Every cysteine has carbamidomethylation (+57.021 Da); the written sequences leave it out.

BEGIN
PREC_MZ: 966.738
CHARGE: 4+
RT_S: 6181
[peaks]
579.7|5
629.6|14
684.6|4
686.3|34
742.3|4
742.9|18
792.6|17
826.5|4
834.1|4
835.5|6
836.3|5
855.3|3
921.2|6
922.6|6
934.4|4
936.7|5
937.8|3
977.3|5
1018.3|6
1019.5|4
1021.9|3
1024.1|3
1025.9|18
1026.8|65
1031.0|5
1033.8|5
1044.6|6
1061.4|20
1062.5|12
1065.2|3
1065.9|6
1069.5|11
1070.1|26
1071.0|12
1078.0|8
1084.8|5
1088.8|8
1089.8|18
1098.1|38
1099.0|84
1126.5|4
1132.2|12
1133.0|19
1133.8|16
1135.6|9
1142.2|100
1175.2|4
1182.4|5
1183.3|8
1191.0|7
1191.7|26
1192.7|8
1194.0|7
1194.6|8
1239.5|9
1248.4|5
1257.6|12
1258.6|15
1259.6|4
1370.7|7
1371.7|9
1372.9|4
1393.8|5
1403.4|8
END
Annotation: 629.6 = b13²⁺ | 1025.9 = y19²⁺ | 1061.4 = b11 | 1062.5 = b11 isotope | 1069.5 = y20²⁺ | 1078.0 = y31³⁺ | 1098.1 = y21²⁺ | 1132.2 = y32³⁺ | 1239.5 = b13-H2O or y24-NH3²⁺ | 1257.6 = b13 | 1370.7 = b14
Candidate: DGIGGAYAENLPVILVSGSPNTNDLSSGHLLHHTLGTH (90%)
Mods: none
Calculated mass: 3862.9238 Da
Matched intensity: 19%
Cleavages seen: 8 of 37
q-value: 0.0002
Protein: Probable pyruvate decarboxylase Pdc101 (pdc101, Q92345)
Organism: Schizosaccharomyces pombe

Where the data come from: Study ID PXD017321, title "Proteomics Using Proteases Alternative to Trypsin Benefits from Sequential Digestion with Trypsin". Species of origin: Schizosaccharomyces pombe OY26. Experimental condition: strain: oy26; material: whole cell lysate; extract: in-gel digest with AspN. Peptides were produced with Asp-N as the protease. MS instrument: LTQ Orbitrap Elite | fragmentation: CID. Fragment tolerance: 0.5 m/z.